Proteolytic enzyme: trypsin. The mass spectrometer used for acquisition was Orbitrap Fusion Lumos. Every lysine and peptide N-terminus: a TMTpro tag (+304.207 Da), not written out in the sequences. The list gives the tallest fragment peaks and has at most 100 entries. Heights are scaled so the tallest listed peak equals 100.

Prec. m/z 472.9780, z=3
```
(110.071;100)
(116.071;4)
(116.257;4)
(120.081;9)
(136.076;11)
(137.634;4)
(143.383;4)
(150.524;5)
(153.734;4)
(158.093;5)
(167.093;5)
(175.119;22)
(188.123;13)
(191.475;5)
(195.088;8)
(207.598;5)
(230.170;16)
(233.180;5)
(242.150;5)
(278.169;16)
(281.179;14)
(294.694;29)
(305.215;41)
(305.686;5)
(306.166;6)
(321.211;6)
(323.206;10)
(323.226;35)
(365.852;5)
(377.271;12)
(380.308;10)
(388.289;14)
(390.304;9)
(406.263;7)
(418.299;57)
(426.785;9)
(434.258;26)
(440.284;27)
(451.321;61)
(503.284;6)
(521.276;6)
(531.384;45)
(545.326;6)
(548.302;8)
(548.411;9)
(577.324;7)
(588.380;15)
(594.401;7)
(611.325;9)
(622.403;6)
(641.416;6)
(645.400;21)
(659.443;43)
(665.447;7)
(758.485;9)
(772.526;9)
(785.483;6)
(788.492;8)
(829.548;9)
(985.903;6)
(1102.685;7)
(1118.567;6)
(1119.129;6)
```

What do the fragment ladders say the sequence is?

The precursor appears at m/z 472.9780 with charge 3+; its neutral mass is 1415.912 Da.

Stepping through the y ions from the C-terminus, beginning from water plus a proton (19.018):
y1 451.321: +432.303 = K(+304.21)
y2 588.380: +137.059 = H
y3 645.400: +57.020 = G
y4 758.485: +113.085 = L/I
From the final y ion to the full peptide (MH+): 658.43 = a gap that this step does not resolve

b-ion ladder, read starting at the N-terminus, from a single proton (1.007):
b1 418.299: +417.292 = L/I with the terminal +304.21
b2 531.384: +113.085 = L/I
b3 659.443: +128.059 = Q
b4 772.526: +113.083 = L/I
b5 829.548: +57.022 = G
Last b -> MH+ - H2O (whole peptide): 569.36 = perhaps H + K(+304.21) (order unknown)

LLQLGHK is the matched peptide, and its calculated mass is 1415.911 Da. The ladders do not distinguish L from I.

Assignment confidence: almost certain
Identified fragments:
- 451.321: y1
- 588.380: y2
- 294.694: y2++
- 645.400: y3
- 323.206: y3++
- 758.485: y4
- 418.299: b1
- 531.384: b2
- 659.443: b3
- 772.526: b4
- 829.548: b5
- 390.304: a1
- 167.093: int(GH-CO)
- 195.088: int(GH)
- 242.150: int(LQ)
- 110.071: Imm-H
- 305.215: tag ion